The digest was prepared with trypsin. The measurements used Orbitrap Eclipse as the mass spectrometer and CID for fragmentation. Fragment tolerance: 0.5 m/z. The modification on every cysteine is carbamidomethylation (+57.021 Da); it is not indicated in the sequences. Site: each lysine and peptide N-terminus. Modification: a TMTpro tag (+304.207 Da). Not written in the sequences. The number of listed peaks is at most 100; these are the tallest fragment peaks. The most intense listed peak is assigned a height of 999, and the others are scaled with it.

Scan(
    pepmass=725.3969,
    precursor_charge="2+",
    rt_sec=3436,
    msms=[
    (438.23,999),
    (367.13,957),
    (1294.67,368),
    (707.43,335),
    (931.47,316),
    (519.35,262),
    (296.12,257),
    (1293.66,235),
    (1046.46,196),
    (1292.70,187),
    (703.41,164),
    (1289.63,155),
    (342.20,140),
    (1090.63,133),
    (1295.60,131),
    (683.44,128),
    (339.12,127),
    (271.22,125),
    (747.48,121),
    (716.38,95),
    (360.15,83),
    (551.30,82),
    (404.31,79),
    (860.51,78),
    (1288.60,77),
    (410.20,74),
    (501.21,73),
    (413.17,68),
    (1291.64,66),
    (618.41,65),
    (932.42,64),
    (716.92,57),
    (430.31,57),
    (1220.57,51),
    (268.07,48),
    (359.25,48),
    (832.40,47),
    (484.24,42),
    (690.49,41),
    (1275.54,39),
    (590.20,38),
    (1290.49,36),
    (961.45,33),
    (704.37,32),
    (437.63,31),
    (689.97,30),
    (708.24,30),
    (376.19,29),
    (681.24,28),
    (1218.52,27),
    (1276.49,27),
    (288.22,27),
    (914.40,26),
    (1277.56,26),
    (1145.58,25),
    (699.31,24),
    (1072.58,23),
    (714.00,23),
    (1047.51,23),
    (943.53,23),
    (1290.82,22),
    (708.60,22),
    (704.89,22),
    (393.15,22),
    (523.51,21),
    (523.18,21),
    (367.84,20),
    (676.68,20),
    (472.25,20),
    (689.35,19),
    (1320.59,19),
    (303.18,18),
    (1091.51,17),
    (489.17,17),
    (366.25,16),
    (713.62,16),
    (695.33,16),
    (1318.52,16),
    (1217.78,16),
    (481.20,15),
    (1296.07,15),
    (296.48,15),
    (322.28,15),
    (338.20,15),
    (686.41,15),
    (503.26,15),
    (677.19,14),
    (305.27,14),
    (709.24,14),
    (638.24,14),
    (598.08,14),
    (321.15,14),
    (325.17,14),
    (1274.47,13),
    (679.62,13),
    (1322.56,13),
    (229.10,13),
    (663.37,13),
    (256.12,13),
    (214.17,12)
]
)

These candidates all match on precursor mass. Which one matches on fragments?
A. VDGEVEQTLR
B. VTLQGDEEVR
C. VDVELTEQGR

Candidate C.

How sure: firm
Peak identities: 296.12 [y5++], 342.20 [y3-H2O], 360.15 [y3], 404.31 [b1], 519.35 [b2], 618.41 [b3], 703.41 [y6], 704.37 [y6 isotope], 716.38 [p-H2O++], 747.48 [b4], 832.40 [y7], 860.51 [b5], 914.40 [y8-NH3], 931.47 [y8], 932.42 [y8 isotope], 943.53 [b6-H2O], 961.45 [b6], 1046.46 [y9], 1047.51 [y9 isotope], 1072.58 [b7-H2O], 1090.63 [b7], 1091.51 [b7 isotope]